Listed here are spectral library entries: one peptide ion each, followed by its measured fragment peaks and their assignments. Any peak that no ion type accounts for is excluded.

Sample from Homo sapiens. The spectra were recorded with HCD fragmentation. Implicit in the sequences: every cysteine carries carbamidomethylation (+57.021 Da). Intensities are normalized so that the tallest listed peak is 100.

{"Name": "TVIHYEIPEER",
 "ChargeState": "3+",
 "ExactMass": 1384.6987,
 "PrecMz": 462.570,
 "Mz": [110.071,136.076,158.092,173.128,175.118,199.107,201.123,223.155,227.102,251.149,265.631,273.134,301.128,304.161,412.159,414.211,430.174,433.204,451.266,513.226,530.256,536.755,543.257,614.326,643.338,715.378,743.370,772.383,935.446],
 "relInt": [61,15,13,97,64,5,19,4,8,39,47,8,17,56,13,12,10,24,14,4,100,17,15,15,13,4,31,12,34],
 "label": ["imm(H)","imm(Y)","y1-NH3","a2","y1","PE-CO internal","b2","IH-CO internal","PE internal","IH internal","y4++","HY-CO internal","HY internal","y2","HYE-H2O internal","IHY internal","HYE internal","y3","b4","y4-NH3","y4","y8++","IHYE internal","b5","y5","a6","b6","y6","y7"]}
Estimated confidence: 90%

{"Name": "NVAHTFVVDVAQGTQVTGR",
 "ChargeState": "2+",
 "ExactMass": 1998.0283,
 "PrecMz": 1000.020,
 "Mz": [120.081,175.119,186.123,209.103,214.118,239.113,422.212,430.226,523.259,652.317,670.333,718.385,751.393,769.391,846.439,848.941,857.940,868.463,893.454,917.488,983.490,991.002,991.517,1016.551,1131.566,1230.638,1329.720,1476.787,1477.780,1577.823,1714.858],
 "relInt": [15,48,13,15,12,14,43,13,40,13,28,13,10,45,32,25,16,27,10,47,41,38,73,66,53,100,54,60,66,66,16],
 "label": ["imm(F)","y1","a2","AH internal","b2","HT internal","b4","TQVT internal","b5","b6-H2O","b6","y7","b7-H2O","b7","y8","y16-H2O++","y16++","b8","y17++","y9","b9","precursor-H2O++","precursor-NH3++","y10","y11","y12","y13","y14","y14 isotope","y15","y16"]}
Estimated confidence: 99%

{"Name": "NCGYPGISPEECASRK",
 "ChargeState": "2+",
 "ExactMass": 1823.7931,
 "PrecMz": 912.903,
 "Mz": [129.102,130.086,133.043,136.076,147.113,155.081,247.085,258.054,275.080,315.074,332.102,355.197,381.122,467.170,495.164,621.316,656.819,665.823,750.350,849.360,904.388,976.448,1063.482,1233.587,1312.634,1330.640,1550.716],
 "relInt": [19,2,12,8,5,6,5,6,74,7,76,3,4,31,17,5,2,44,5,5,3,22,32,10,3,100,8],
 "label": ["y1-H2O","y1-NH3","imm(C(cam))","imm(Y)","y1","PG internal","a2","b2-NH3","b2","b3-NH3","b3","PGIS internal","CGY internal","a4","b4","y5","y12-H2O++","y12++","y6","b8","precursor-NH3++","y8","y9","y11","y12-H2O","y12","y14"]}
Estimated confidence: 99%